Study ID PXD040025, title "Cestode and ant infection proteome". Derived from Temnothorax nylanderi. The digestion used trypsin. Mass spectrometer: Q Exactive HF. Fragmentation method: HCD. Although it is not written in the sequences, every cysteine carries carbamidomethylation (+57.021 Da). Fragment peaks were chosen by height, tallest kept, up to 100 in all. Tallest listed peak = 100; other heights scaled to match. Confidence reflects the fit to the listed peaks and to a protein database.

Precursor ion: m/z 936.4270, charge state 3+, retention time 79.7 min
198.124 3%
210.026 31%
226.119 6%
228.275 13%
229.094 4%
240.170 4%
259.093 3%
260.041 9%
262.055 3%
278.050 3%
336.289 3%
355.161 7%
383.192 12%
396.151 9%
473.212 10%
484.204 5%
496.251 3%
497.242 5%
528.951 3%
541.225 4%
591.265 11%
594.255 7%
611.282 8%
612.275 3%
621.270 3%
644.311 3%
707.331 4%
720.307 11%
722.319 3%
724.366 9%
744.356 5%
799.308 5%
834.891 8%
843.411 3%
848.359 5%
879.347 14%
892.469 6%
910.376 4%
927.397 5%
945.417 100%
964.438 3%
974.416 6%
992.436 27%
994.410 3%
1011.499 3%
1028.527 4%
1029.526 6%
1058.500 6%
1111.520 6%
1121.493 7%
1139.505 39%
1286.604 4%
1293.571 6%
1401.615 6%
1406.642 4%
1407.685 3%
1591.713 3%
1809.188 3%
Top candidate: EEHPQEEIFPGIDNNIPQEGEEEK
Confidence: almost certain
Alternative assignments: nothing close
Matched intensity: 69%
Observed mass: 2806.259 Da
Residues the ladder does not order: P4-Q5, P10-G11, G20-K24
Interpreted peaks: internal PQ-CO at 198.124, internal PQ at 226.119, internal NN at 229.094, b2 at 259.093, internal PQE at 355.161, internal PGID at 383.192, b3 at 396.151, y8^2 at 473.212, internal PQEE at 484.204, internal PQEGE at 541.225, y5 at 591.265, internal PGIDNN at 611.282, b5 at 621.270, y6 at 720.307, internal PQEEIF at 744.356, y15^2 at 834.891, y7 at 848.359, b7 at 879.347, y8-H2O at 927.397, y8 at 945.417, a8 at 964.438, b8-H2O at 974.416, b8 at 992.436, y9 at 1058.500, b9-H2O at 1121.493, b9 at 1139.505, y11 at 1286.604, b11 at 1293.571, y12 at 1401.615, b12 at 1406.642